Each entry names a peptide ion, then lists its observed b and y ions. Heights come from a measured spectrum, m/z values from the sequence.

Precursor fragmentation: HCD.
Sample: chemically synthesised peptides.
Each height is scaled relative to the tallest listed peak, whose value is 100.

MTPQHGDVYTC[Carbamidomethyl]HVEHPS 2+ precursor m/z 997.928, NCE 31
-----
203.103:28 (y2)
233.095:5 (b2)
340.162:23 (y3)
458.207:5 (b4)
469.204:11 (y4)
568.273:9 (y5)
595.266:10 (b5)
700.799:3 (y12²⁺)
705.331:8 (y6)
714.295:9 (b12²⁺)
763.829:7 (b13²⁺)
769.328:45 (y13²⁺)
828.351:16 (b14²⁺)
865.362:8 (y7)
866.383:9 (b8)
881.884:100 (y15²⁺)
896.880:22 (b15²⁺)
932.408:12 (y16²⁺)
966.410:11 (y8)
1029.446:3 (b9)
1129.473:16 (y9)
1130.494:6 (b10)
1228.542:11 (y10)
1290.524:3 (b11)
1343.568:7 (y11)
1400.590:28 (y12)
1427.583:6 (b12)
1526.651:5 (b13)
1537.649:14 (y13)
1655.694:7 (b14)
-----

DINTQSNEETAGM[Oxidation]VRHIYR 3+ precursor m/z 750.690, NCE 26
-----
229.118:25 (b2)
343.161:12 (b3)
739.364:25 (y12²⁺)
796.386:25 (y13²⁺)
839.902:100 (y14²⁺)
903.931:50 (y15²⁺)
954.455:50 (y16²⁺)
1011.477:50 (y17²⁺)
-----

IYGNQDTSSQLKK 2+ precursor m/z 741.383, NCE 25
-----
147.113:10 (y1)
275.208:12 (y2)
277.155:23 (b2)
334.176:6 (b3)
388.292:5 (y3)
448.219:7 (b4)
516.350:3 (y4)
517.777:2 (y9²⁺)
574.799:14 (y10²⁺)
576.278:7 (b5)
603.310:100 (y11²⁺)
603.382:4 (y5)
684.841:94 (y12²⁺)
690.414:9 (y6)
691.305:11 (b6)
791.462:21 (y7)
792.352:2 (b7)
906.489:23 (y8)
1034.548:13 (y9)
1094.475:4 (b10)
1148.591:6 (y10)
1205.612:51 (y11)
1207.559:6 (b11)
1335.654:3 (b12)
1368.675:4 (y12)
-----

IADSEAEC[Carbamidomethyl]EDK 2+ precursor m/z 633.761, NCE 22
-----
147.113:4 (y1)
185.128:65 (b2)
262.140:7 (y2)
300.155:25 (b3)
387.187:11 (b4)
391.182:4 (y3)
484.187:1 (y8²⁺)
516.230:16 (b5)
541.701:12 (y9²⁺)
551.213:18 (y4)
577.219:9 (y10²⁺)
587.267:8 (b6)
680.256:20 (y5)
716.310:7 (b7)
751.293:47 (y6)
876.340:2 (b8)
880.335:18 (y7)
967.367:30 (y8)
1005.383:4 (b9)
1082.394:100 (y9)
1120.410:4 (b10)
1153.431:36 (y10)
-----